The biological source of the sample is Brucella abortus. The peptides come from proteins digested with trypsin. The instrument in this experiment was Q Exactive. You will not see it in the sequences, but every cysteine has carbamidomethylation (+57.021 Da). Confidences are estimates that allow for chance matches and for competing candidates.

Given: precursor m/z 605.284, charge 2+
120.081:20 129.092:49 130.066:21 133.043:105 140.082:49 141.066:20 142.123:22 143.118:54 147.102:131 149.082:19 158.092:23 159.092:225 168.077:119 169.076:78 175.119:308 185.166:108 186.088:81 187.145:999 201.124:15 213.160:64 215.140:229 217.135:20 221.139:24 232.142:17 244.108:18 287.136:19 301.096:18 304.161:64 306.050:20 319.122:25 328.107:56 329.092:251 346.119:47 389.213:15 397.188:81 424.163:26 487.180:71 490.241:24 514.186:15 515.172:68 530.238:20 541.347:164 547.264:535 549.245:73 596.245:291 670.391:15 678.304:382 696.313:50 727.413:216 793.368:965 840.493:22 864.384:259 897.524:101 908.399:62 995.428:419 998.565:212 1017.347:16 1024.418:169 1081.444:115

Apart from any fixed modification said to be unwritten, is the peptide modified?
No, none to report.

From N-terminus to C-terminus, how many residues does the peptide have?
A total of 10 residues.

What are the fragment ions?
120.081 F immonium; 133.043 C(cam) immonium; 158.092 y1-NH3; 175.119 y1; 187.145 a2; 201.124 int. LS; 215.140 b2; 389.213 y3; 397.188 y6 2+; 549.245 y4; 678.304 y5-H2O; 696.313 y5; 793.368 y6; 908.399 y7; 995.428 y8

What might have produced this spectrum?
#1 TLSDPFCVDR (prob. 99%)

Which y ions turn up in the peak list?
y1, y3, y4, y5, y6, y7 and y8.

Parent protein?
Carbohydrate kinase, PfkB family (BruAb1_0165, Q57FK7), residues 186 to 195.

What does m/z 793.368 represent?
m/z 793.368 is due to y6, that is, the last 6 residues (PFCVDR), charge 1+.